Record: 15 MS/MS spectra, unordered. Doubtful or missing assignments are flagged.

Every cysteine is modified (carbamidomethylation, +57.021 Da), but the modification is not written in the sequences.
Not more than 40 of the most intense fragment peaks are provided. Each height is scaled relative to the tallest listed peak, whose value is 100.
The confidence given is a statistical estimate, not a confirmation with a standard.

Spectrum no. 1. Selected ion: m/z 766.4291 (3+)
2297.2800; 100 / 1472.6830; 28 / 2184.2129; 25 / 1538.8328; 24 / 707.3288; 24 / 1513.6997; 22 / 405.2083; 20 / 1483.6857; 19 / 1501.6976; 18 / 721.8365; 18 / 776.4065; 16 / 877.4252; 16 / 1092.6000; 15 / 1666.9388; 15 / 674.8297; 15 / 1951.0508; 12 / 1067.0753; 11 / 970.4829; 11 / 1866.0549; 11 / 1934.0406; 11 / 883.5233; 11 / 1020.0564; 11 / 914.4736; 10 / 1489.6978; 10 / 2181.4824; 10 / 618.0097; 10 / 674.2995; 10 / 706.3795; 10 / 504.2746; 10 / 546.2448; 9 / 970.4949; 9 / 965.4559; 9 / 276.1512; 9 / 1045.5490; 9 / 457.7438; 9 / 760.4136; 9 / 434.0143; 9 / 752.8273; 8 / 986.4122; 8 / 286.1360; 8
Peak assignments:
* 776.41 = y8+
* 970.49 = y10+
* 1538.83 = y15+
* 1666.94 = y16+
* 2184.21 = y21+
* 1092.60 = y21++
* 286.14 = b3+
* 1951.05 = b19+
* 1934.04 = b19-NH3+
* 1067.08 = b21-H2O++
* 760.41 = precursor-H2O+++
* 2297.28 = precursor+
Candidates, best first:
1. IGDFVVKKPMVLGHEAAGTVTK: 0.90
Error: +1.8 ppm
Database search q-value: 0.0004
Taxon: Mus musculus
Neutral mass: 2296.265 Da

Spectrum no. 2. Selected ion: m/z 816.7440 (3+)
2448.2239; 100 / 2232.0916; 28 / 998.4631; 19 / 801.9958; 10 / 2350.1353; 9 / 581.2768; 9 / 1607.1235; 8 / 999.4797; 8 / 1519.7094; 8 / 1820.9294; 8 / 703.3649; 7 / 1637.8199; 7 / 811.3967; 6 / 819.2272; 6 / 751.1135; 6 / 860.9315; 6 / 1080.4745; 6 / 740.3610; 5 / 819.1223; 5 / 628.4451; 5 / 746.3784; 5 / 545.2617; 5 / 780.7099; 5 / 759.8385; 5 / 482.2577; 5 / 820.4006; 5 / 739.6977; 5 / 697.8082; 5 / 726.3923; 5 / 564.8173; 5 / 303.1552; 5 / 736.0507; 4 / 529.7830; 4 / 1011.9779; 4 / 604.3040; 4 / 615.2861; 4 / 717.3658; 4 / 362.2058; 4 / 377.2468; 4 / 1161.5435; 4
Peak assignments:
* 998.46 = y9+
* 1161.54 = y10+
* 581.28 = y10++
* 759.84 = y14++
* 1011.98 = y18++
* 717.37 = b13-NH3++
* 2448.22 = precursor+
Candidates, best first:
1. SKPLYLDISGVNYPESTSHGQR: 0.60
Neutral mass: 2447.210 Da

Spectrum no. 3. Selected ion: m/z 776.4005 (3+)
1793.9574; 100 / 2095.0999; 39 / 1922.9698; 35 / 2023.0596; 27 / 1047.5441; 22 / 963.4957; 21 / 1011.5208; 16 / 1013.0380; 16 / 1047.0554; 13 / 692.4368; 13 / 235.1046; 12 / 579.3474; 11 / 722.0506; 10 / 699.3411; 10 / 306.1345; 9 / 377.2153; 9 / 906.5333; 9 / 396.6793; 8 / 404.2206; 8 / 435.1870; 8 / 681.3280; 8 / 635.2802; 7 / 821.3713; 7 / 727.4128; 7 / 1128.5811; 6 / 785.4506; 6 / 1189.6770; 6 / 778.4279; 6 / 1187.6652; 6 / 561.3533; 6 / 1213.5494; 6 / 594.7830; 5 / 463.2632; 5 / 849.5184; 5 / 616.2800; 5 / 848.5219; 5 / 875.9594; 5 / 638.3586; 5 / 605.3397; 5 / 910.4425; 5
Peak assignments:
* 579.35 = y5+
* 692.44 = y6+
* 906.53 = y8+
* 1187.67 = y11+
* 1793.96 = y17+
* 1922.97 = y18+
* 1011.52 = y19++
* 1047.06 = y20++
* 1128.58 = y21++
* 235.10 = b2+
* 910.44 = b18++
* 377.22 = y3-H2O+
Candidates, best first:
1. AYAVEPGDHLSPSPDVLALFTK: 0.90
Error: -2.1 ppm
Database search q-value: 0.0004
Taxon: Mus musculus
Neutral mass: 2326.180 Da

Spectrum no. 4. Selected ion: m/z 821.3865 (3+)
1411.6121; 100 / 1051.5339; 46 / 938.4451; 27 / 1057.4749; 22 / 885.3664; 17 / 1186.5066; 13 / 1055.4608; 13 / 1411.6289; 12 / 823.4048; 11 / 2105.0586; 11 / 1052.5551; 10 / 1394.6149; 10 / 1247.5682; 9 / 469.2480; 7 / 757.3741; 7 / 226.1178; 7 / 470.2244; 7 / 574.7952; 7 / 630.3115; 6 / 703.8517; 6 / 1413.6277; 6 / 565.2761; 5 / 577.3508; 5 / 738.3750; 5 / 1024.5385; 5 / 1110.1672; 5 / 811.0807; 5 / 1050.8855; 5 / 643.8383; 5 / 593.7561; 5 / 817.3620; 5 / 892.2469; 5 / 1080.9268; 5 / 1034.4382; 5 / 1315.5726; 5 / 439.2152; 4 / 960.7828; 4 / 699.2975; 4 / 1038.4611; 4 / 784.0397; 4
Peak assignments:
* 885.37 = y7+
* 1055.46 = y9+
* 1186.51 = y10+
* 593.76 = y10++
* 1411.63 = y12+
* 577.35 = b5+
* 938.45 = b8+
* 1051.53 = b9+
* 574.80 = b10++
* 1394.61 = y12-NH3+
* 630.31 = b11-NH3++
Candidates, best first:
1. LIHVNCSNLPQMGITDFEDMK: 0.90
Error: -2.6 ppm
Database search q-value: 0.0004
Taxon: Mus musculus
Neutral mass: 2461.138 Da

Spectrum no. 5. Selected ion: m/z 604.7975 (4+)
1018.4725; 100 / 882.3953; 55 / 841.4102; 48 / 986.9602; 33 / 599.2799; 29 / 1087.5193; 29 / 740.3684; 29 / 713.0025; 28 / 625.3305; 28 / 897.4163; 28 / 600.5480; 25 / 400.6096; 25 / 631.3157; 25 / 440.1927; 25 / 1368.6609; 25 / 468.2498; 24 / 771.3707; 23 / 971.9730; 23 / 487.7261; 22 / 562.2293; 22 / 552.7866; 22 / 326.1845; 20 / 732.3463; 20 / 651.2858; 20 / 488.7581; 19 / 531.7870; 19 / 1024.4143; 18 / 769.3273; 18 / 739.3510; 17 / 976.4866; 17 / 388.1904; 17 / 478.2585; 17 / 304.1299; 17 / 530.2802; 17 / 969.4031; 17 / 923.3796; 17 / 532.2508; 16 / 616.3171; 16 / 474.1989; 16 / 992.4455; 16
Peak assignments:
* 478.26 = y4+
* 625.33 = y5+
* 1018.47 = b9+
* 739.35 = b13++
* 600.55 = precursor-NH3++++
Candidates, best first:
1. TEALNHHNTLVCSVTNFYPAK: 0.60
Neutral mass: 2415.161 Da

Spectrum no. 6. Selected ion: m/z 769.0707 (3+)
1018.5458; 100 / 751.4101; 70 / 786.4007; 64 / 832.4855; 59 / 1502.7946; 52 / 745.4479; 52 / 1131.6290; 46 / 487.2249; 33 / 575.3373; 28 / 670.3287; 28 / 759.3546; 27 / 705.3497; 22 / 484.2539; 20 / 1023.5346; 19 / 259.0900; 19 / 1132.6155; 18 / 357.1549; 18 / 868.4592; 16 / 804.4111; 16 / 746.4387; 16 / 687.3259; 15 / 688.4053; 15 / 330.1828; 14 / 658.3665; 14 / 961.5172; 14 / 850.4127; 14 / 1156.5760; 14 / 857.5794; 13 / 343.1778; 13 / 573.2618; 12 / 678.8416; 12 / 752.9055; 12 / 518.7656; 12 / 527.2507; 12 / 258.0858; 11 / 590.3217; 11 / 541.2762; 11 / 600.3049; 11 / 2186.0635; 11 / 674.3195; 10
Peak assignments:
* 575.34 = y5+
* 745.45 = y7+
* 832.49 = y8+
* 961.52 = y9+
* 1018.55 = y10+
* 1131.63 = y11+
* 751.41 = y14++
* 259.09 = b2+
* 705.35 = b6+
* 804.41 = b7+
* 487.22 = b4-H2O+
* 600.30 = b5-H2O+
* 687.33 = b6-H2O+
* 786.40 = b7-H2O+
* 1156.58 = b10-H2O+
* 670.33 = internal-PCILGE
Candidates, best first:
1. EEVFLSVPCILGESGISDIIK: 0.90
Error: -0.9 ppm
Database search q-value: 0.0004
Taxon: Mus musculus
Neutral mass: 2304.190 Da

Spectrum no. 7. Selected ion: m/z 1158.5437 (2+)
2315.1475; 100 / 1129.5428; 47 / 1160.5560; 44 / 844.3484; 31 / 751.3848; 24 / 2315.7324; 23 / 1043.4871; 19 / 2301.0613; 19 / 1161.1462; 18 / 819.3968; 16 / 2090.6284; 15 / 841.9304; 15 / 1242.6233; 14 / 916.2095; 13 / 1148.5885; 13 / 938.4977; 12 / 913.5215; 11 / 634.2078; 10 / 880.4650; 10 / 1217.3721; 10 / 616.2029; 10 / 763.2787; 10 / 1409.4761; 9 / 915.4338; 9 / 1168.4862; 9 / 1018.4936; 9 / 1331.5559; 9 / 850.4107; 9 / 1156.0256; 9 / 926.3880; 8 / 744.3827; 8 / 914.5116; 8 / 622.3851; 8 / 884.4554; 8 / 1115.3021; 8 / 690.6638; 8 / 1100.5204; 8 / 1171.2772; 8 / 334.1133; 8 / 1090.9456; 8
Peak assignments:
* 751.38 = y6+
* 1129.54 = y9+
* 1242.62 = y10+
* 841.93 = y14++
* 634.21 = b5+
* 844.35 = b7+
* 616.20 = b5-H2O+
* 926.39 = b8-NH3+
Candidates, best first:
1. DQTCEPIVMISYQCGLVFR: 0.90
Error: -0.9 ppm
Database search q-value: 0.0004
Taxon: Mus musculus
Neutral mass: 2315.073 Da

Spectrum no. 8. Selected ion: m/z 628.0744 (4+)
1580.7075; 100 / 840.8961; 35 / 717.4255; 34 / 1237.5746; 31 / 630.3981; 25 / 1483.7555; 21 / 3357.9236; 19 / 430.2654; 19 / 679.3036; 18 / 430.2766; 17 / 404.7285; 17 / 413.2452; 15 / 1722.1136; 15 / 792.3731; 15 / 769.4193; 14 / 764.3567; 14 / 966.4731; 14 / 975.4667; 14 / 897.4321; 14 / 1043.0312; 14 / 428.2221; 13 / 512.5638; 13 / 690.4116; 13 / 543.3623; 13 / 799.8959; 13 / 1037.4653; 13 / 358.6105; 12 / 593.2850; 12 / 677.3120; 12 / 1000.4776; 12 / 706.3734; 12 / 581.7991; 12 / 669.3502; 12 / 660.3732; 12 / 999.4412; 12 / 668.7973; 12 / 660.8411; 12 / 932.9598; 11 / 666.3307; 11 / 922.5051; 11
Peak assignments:
* 430.28 = y4+
* 543.36 = y5+
* 630.40 = y6+
* 717.43 = y7+
* 1237.57 = b10+
* 1580.71 = b13+
* 413.25 = y4-NH3+
Candidates, best first:
1. GNRECEQILHDVEVLSSLALAR: 0.90
Error: -2.8 ppm
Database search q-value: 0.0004
Taxon: Mus musculus
Neutral mass: 2508.268 Da

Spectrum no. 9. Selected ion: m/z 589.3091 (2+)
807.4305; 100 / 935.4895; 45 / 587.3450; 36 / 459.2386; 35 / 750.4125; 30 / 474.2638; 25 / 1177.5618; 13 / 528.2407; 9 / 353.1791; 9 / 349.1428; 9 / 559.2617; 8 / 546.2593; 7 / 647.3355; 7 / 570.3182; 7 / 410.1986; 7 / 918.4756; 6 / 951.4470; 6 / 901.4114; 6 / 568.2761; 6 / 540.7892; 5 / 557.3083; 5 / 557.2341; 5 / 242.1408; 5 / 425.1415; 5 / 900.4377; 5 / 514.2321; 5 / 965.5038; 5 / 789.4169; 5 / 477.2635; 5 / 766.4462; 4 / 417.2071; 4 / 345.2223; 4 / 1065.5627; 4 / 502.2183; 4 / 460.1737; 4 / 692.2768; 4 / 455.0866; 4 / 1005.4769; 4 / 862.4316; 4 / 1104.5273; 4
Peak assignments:
* 345.22 = y3+
* 474.26 = y4+
* 587.35 = y5+
* 750.41 = y6+
* 807.43 = y7+
* 935.49 = y8+
* 570.32 = y5-NH3+
* 789.42 = y7-H2O+
* 459.24 = y8-H2O++
* 353.18 = b3-H2O+
* 410.20 = b4-H2O+
Candidates, best first:
1. ELQGYIEGIR: 0.99
Error: -8.7 ppm
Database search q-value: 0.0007
Taxon: Mus musculus
Neutral mass: 1176.604 Da

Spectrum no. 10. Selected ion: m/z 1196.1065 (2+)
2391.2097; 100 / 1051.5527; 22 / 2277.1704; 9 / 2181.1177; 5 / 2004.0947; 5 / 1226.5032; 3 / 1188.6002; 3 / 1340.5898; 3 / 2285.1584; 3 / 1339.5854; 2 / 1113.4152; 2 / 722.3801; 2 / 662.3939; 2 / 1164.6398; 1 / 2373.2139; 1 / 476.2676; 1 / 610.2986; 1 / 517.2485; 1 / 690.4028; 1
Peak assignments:
* 476.27 = y4+
* 690.40 = y6+
* 2277.17 = y20+
* 722.38 = b7+
* 1051.55 = b10+
* 2391.21 = precursor+
Candidates, best first:
1. NPPVNSLSLECLTEFTISLEK: 0.90
Error: -2.3 ppm
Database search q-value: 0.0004
Taxon: Mus musculus
Neutral mass: 2390.198 Da

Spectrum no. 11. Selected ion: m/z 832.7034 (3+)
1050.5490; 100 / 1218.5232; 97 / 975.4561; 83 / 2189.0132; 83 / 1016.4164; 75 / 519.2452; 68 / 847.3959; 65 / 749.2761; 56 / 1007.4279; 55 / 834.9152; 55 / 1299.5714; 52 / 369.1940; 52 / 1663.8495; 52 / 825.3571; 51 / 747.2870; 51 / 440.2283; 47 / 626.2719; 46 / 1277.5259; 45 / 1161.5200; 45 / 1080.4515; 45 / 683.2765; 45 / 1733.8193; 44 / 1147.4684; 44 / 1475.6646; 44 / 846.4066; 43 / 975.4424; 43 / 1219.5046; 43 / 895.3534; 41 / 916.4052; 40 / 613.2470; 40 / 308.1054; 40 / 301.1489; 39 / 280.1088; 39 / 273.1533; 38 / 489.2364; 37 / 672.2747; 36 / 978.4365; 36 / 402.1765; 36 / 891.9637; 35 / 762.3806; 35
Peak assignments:
* 369.19 = y3+
* 440.23 = y4+
* 846.41 = y7+
* 975.44 = y8+
* 1161.52 = y9+
* 1218.52 = y10+
* 2189.01 = y20+
* 308.11 = b2+
* 895.35 = b8+
* 747.29 = b7-NH3+
* 280.11 = a2+
Candidates, best first:
1. FCVDNGAMIAQAGWEMFQAGHR: 0.90
Error: -2.0 ppm
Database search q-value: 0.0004
Taxon: Mus musculus
Neutral mass: 2495.088 Da

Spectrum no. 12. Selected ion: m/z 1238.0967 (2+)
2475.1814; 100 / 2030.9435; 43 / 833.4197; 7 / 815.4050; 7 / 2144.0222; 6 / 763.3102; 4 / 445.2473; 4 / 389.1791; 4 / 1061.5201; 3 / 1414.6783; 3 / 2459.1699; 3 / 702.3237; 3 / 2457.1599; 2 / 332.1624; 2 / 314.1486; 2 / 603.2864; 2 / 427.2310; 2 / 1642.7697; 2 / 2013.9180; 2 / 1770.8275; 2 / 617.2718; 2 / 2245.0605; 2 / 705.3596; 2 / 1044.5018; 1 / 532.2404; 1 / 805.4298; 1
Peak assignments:
* 532.24 = y5+
* 603.29 = y6+
* 763.31 = y7+
* 1414.68 = y14+
* 1642.77 = y16+
* 1770.83 = y17+
* 2030.94 = y19+
* 2144.02 = y20+
* 2245.06 = y21+
* 332.16 = b3+
* 445.25 = b4+
* 705.36 = b6+
* 833.42 = b7+
* 1061.52 = b9+
* 2013.92 = y19-NH3+
* 314.15 = b3-H2O+
* 427.23 = b4-H2O+
* 815.41 = b7-H2O+
* 1044.50 = b9-NH3+
* 805.43 = a7+
* 2475.18 = precursor+
* 389.18 = internal-PYQ
* 617.27 = internal-PYQPM
Candidates, best first:
1. VMTIPYQPMPASSPVICAGGQDR: 0.90
Error: +1.3 ppm
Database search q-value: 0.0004
Taxon: Mus musculus
Neutral mass: 2474.179 Da

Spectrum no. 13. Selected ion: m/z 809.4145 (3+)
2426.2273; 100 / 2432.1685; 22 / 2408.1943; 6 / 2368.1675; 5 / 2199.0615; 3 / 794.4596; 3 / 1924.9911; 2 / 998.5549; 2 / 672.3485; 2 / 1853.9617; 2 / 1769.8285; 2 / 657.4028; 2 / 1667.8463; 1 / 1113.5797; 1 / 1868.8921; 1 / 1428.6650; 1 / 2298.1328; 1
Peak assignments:
* 657.40 = y6+
* 794.46 = y7+
* 998.55 = y9+
* 1113.58 = y10+
* 1667.85 = y15+
* 1853.96 = y17+
* 1924.99 = y18+
* 2199.06 = y20+
* 2298.13 = y21+
* 672.35 = b6+
* 1428.67 = b13+
* 1769.83 = b16+
* 1868.89 = b17+
* 2426.23 = precursor+
Candidates, best first:
1. KVCNAVSPDKDVDGFHVINVGR: 0.99
Error: +1.8 ppm
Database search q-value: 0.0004
Taxon: Mus musculus
Neutral mass: 2425.222 Da

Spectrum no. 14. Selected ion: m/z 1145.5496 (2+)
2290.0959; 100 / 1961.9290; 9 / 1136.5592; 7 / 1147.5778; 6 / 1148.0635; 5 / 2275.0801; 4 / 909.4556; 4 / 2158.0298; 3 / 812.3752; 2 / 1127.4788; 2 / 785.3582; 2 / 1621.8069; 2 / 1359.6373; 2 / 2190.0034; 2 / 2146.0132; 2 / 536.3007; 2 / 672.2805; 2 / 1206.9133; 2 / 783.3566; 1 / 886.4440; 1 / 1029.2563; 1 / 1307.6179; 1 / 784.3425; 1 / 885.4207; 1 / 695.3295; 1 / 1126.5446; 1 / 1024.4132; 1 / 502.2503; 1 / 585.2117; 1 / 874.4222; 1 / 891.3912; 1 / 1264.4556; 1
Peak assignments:
* 536.30 = y4+
* 909.46 = y8+
* 1136.56 = y10+
* 1961.93 = y17+
* 1024.41 = b9-NH3+
* 2290.10 = precursor+
Candidates, best first:
1. LSQPEDQDQINIGNAMFIEK: 0.60
Neutral mass: 2289.085 Da

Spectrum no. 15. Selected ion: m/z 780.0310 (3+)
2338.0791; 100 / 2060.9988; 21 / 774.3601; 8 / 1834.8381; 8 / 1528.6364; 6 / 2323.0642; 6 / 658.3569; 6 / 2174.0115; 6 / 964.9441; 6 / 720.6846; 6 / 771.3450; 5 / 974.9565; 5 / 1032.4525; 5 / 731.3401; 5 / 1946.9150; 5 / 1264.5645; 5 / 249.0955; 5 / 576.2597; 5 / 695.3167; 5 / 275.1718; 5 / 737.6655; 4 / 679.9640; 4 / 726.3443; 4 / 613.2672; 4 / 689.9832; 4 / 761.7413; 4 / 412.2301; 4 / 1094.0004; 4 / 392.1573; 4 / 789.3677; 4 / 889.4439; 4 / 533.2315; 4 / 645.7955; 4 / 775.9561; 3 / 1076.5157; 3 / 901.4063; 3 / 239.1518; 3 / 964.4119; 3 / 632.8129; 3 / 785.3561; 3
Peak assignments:
* 275.17 = y2+
* 412.23 = y3+
* 658.36 = y5+
* 889.44 = y7+
* 1946.92 = y16+
* 2061.00 = y17+
* 392.16 = b3+
* 771.35 = b6+
* 1264.56 = b10+
* 1032.45 = b17++
* 964.94 = y16-H2O++
* 774.36 = precursor-NH3+++
* 2338.08 = precursor+
Candidates, best first:
1. YNNLHEIQDHGQCAFVHQK: 0.90
Error: +0.1 ppm
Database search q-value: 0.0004
Taxon: Mus musculus
Neutral mass: 2337.071 Da

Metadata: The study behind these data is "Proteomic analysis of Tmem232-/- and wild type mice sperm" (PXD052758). Source organism: Mus musculus. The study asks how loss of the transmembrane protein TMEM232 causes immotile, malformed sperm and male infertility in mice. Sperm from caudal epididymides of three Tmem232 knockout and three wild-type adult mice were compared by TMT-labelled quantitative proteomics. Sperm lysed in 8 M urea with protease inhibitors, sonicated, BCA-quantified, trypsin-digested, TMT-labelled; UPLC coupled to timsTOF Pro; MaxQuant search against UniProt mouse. Proteolysis was carried out with trypsin. Data acquired on timsTOF Pro. Processing: isotope clusters collapsed and converted to charge 1; other peaks left as measured.